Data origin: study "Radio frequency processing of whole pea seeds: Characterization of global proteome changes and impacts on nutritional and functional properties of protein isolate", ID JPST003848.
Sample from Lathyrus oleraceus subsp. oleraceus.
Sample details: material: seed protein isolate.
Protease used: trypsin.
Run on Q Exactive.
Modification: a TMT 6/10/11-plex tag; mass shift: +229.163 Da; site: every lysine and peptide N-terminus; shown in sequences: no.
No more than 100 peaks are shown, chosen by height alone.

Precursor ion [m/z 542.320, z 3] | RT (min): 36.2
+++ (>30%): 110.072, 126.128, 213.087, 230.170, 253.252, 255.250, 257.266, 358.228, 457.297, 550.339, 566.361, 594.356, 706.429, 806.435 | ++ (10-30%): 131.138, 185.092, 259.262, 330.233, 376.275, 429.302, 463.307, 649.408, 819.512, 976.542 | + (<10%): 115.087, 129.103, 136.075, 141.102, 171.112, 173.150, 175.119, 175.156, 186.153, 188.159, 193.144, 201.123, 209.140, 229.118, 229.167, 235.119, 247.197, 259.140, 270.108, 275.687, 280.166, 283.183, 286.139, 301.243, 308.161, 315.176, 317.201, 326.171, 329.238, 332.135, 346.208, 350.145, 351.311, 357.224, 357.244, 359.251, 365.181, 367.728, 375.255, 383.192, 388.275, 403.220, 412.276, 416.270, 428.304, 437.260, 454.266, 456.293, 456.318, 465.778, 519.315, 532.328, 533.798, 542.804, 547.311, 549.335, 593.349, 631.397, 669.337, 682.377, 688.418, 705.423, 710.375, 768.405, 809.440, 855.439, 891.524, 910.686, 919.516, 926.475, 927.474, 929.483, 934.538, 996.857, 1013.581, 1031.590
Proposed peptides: {"QVHPDIGVSSK": "99%"}
Monoisotopic mass: 1623.9350 Da
Explained intensity: 74%
Bond coverage: 10 of 10
Neutral mass: 1623.938 Da
Order not shown by the fragments: none
Peak assignments:
  376.275 y1 +K
  463.307 y2 +S
  550.339 y3 +S
  649.408 y4 +V
  706.429 y5 +G
  819.512 y6 +I
  934.538 y7 +D
  1031.590 y8 +P
  358.228 b1 +Q
  457.297 b2 +V
  594.356 b3 +H
  346.208 b4^2 +P
  806.435 b5 +D
  919.516 b6 +I
  976.542 b7 +G
  359.251 y1-NH3
  532.328 y3-H2O
  631.397 y4-H2O
  688.418 y5-H2O
  1013.581 y8-H2O
  330.233 a1
  429.302 a2
  566.361 a3
  891.524 a6
  171.112 internal-IG
  185.092 internal-PD-CO
  201.123 internal-DI-CO
  213.087 internal-PD
  229.118 internal-DI
  235.119 internal-HP
  286.139 internal-DIG
  326.171 internal-PDI
  350.145 internal-HPD
  383.192 internal-PDIG
  110.072 immonium H
  230.170 tag ion
  126.128 reporter
  131.138 reporter